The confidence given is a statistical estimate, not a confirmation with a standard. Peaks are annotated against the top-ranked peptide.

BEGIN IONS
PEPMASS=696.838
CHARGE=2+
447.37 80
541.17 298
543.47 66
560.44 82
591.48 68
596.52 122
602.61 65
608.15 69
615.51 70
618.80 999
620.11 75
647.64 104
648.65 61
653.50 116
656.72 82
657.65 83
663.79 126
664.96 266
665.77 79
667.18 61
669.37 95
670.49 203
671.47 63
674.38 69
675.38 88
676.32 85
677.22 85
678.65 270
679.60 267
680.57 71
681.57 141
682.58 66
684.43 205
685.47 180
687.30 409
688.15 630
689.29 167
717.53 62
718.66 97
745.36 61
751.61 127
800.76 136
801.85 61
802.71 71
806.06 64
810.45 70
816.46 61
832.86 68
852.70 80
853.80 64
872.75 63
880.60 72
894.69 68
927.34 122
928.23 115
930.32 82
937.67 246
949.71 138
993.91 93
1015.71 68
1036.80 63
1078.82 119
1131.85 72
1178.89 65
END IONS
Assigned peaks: 447.37 [y4], 560.44 [y5], 802.71 [y7], 949.71 [y8], 1078.82 [y9], 596.52 [y10++], 653.50 [y11++], 591.48 [b5], 543.47 [y5-NH3], 816.46 [b7-NH3], 688.15 [parent-H2O++]
Possible sequences:
1. SNLEM(ox)LELDNAK: secure
Mods: oxidation on M5 | Calculated mass: 1391.6602 Da | Share of listed intensity explained: 18% | Backbone bonds with an ion: 7 of 11 | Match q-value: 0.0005 | Source protein: MHD1 domain-containing protein (SELMODRAFT_402753, D8QMY4) | Position in protein: 1104-1115 | Species: Selaginella moellendorffii | Stretches of unproven order: L6-E7, D9-K12

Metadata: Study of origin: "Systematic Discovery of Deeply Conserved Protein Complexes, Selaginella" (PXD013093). The sample derives from Selaginella moellendorffii. Sample details: run type: fraction series; material: green tissue; extract: native protein extract, size exclusion chromatography; fraction: SEC fraction 23. Proteolytic enzyme: trypsin. The mass spectrometer used for acquisition was Orbitrap Fusion Lumos. Fragment tolerance: 0.5 m/z.